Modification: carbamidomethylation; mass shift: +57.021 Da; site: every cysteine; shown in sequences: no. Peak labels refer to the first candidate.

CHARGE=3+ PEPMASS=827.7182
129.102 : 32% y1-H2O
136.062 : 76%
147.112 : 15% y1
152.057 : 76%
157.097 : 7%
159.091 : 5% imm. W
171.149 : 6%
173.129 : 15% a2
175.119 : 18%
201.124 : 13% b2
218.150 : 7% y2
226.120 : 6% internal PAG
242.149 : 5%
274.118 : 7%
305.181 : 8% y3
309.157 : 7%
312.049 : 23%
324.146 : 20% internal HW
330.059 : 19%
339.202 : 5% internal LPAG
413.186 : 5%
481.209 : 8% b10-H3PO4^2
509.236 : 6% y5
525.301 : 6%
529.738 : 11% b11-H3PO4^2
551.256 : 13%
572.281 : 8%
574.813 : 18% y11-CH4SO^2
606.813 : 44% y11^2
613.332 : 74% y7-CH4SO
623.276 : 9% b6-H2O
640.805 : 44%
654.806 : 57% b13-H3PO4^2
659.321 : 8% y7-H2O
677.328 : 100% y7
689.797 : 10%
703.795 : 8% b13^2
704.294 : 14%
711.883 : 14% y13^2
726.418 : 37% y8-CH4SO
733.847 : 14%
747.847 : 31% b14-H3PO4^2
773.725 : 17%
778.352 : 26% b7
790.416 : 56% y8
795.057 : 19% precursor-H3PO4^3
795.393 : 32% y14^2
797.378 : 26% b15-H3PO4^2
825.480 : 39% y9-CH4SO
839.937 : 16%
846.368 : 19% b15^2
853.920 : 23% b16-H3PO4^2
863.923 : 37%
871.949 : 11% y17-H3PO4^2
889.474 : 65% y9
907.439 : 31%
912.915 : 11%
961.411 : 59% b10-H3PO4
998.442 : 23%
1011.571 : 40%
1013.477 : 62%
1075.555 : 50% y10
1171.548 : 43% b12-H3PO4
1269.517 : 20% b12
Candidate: LSSESHHGGS(ph)PIHWVLPAGM(ox)SAK 80% or LSS(ph)ESHHGGSPIHWVLPAGM(ox)SAK 10% or LSSES(ph)HHGGSPIHWVLPAGM(ox)SAK 10%
Protein match: YTH domain-containing protein 1 (YTHDC1, Q96MU7)
Location: 415-437

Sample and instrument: Sample origin: Homo sapiens. The sample: material: cancer cell line. Digest: trypsin. Instrument | Q Exactive Plus.